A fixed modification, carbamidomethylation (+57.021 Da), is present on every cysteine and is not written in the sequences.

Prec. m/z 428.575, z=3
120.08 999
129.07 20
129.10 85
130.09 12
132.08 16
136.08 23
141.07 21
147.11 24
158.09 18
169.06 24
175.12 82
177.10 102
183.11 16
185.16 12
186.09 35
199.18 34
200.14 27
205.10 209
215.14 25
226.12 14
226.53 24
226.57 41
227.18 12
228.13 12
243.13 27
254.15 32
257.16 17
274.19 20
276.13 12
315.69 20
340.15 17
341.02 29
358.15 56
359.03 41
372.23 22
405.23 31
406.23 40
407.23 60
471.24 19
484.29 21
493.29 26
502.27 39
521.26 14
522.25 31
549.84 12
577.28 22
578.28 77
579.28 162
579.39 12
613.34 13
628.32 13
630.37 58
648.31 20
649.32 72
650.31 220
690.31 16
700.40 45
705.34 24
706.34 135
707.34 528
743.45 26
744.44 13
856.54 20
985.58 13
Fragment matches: 147.11 -> y1 +K | 700.40 -> y6 | 471.24 -> b4 | 405.23 -> b7^2 +IPQ | 129.10 -> y1-H2O | 130.09 -> y1-NH3 | 136.08 -> immonium Y
Top hit: IGYHIPQSQLK (fairly confident)
Modifications: none; Chemical formula: C59H94N16O16; Theoretical neutral mass: 1282.7034 Da; From protein: Histone acetyltransferase (Ferpe_0991, H9UC57); Observed mass: 1282.703 Da; Stretches of unproven order: I1-H4, P6-Q7, S8-L10
Apparently also in the isolation window: ANIELLKNNVR, charge 3, m/z 428.59; its peaks: 175.12 -> y1 | 186.09 -> b2 | 274.19 -> y2 | 502.27 -> y4 | 630.37 -> y5 | 743.45 -> y6 | 856.54 -> y7 | 985.58 -> y8

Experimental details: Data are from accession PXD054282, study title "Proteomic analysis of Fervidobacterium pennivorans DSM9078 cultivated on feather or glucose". organism=Fervidobacterium pennivorans DSM 9078. enzyme=trypsin. MS instrument: Orbitrap Exploris 480.